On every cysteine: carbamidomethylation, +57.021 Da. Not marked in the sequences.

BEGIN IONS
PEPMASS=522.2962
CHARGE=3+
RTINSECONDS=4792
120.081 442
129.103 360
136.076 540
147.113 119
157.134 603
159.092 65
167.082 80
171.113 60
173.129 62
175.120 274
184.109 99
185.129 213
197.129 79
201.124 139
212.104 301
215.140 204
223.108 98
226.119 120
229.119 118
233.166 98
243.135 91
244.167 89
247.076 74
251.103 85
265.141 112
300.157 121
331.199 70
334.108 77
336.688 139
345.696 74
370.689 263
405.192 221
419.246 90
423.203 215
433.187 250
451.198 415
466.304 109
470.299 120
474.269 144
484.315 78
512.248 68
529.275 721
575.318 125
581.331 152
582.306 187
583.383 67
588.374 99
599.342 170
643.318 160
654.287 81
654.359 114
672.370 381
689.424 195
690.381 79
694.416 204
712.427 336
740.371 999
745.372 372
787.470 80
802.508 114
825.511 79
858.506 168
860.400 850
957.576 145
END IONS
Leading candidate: ELKIDIIPNPQER, probability 99%
PTMs: none
Precursor mass error: +3.0 ppm
Matched intensity: 32%
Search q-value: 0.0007
Observed mass: 1563.867 Da
Annotated peaks: 175.120 y1, 215.140 a2, 243.135 b2, 265.141 y4(2+), 370.689 y6(2+), 466.304 b4-H2O, 470.299 int. LKID, 484.315 b4, 512.248 y4-NH3, 529.275 y4, 581.331 b5-H2O, 599.342 b5, 643.318 y5, 694.416 b6-H2O, 712.427 b6, 740.371 y6, 825.511 b7

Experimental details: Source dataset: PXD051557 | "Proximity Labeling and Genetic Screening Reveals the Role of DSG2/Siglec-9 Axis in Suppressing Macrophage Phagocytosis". The analysed material came from Homo sapiens. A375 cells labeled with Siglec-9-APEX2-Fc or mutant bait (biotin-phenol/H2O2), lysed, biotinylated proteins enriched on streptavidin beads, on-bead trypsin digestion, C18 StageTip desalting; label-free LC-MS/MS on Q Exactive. The sample: strain: A375 melanoma cell line; material: cells; extract: streptavidin enrichment of biotinylated proteins. Enzyme: trypsin. The peptide ions were fragmented by HCD; the mass spectrometer was Q Exactive.